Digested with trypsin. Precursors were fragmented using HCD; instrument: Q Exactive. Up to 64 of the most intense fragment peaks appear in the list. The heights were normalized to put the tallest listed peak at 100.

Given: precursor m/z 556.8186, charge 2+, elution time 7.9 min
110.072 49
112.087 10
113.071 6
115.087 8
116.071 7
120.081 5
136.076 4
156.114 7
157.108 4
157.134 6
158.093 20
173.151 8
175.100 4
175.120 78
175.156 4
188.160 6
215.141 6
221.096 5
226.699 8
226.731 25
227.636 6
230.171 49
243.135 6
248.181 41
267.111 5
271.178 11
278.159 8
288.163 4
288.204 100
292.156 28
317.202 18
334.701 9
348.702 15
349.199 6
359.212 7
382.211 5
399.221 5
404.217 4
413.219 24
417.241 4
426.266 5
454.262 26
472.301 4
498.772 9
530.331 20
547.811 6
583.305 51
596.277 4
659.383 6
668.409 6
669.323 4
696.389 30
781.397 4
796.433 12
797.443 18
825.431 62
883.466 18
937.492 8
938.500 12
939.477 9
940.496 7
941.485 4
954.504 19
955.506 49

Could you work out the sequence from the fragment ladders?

From precursor m/z 556.8186 and charge 2+, the neutral mass comes to 1111.623 Da.

y fragments, read from the C-terminus, starting with one water and one proton (19.018):
y1 175.120: +156.102 = R
y2 288.204: +113.084 = L/I
y4 530.331: +242.127 = possibly E + L/I
y6 796.433: +266.102 = possibly E + H
Last y ion to MH+: 316.20 = S with the terminal +229.16

b series, N-terminal residue first, counted from a proton (1.007):
b1 317.202: +316.195 = S with the terminal +229.16
b2 454.262: +137.060 = H
b3 583.305: +129.043 = E
b4 696.389: +113.084 = L/I
b5 825.431: +129.042 = E
What is left from the last b ion to MH+ less water: 269.19 = possibly L/I + R

So the match is [+229.1629]-SHELEIR, and its mass works out to 1111.619 Da. The masses do not tell L from I, so that choice is not read from the ladders.

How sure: 90%
Peak assignments: 110.072 imm H, 112.087 imm R-NH3, 157.108 y_1-H2O, 158.093 y_1-NH3, 175.120 y_1, 215.141 EL-CO internal, 230.171 whole tag, 243.135 EL internal, 267.111 HE internal, 271.178 y_2-NH3, 288.204 y_2, 317.202 b_1, 348.702 b_4²⁺, 349.199 b_4²⁺ 13C, 404.217 b_5-H2O²⁺, 413.219 b_5²⁺, 426.266 a_2, 454.262 b_2, 530.331 y_4, 547.811 p-H2O²⁺, 583.305 b_3, 696.389 b_4, 796.433 y_6, 797.443 a_5, 825.431 b_5